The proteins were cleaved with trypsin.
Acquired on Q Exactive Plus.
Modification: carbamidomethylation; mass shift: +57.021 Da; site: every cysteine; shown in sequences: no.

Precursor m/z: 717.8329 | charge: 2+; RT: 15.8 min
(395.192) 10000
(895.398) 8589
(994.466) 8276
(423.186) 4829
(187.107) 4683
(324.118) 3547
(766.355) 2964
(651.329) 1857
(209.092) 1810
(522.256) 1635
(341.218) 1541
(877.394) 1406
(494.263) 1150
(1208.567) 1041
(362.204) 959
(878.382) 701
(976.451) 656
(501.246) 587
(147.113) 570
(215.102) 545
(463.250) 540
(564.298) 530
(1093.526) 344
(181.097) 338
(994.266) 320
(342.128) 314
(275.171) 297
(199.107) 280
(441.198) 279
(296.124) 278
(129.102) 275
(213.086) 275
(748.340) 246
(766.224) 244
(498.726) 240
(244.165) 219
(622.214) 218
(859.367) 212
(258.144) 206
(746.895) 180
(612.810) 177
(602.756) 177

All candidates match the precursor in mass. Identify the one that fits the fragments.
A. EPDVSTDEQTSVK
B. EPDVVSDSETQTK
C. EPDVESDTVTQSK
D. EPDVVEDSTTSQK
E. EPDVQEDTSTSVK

Selected: D, EPDVVEDSTTSQK.

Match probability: 99%
Labelled peaks:
* 129.102 = y(1)-H2O
* 147.113 = y(1)
* 187.107 = internal DV-CO
* 199.107 = a(2)
* 209.092 = b(2)-H2O
* 213.086 = internal PD
* 215.102 = internal DV
* 258.144 = y(2)-NH3
* 275.171 = y(2)
* 324.118 = b(3)-H2O
* 342.128 = b(3)
* 362.204 = y(3)
* 423.186 = b(4)-H2O
* 441.198 = b(4)
* 463.250 = y(4)
* 522.256 = b(5)-H2O
* 564.298 = y(5)
* 651.329 = y(6)
* 748.340 = y(7)-H2O
* 766.355 = y(7)
* 877.394 = y(8)-H2O
* 895.398 = y(8)
* 976.451 = y(9)-H2O
* 994.466 = y(9)
* 1093.526 = y(10)
* 1208.567 = y(11)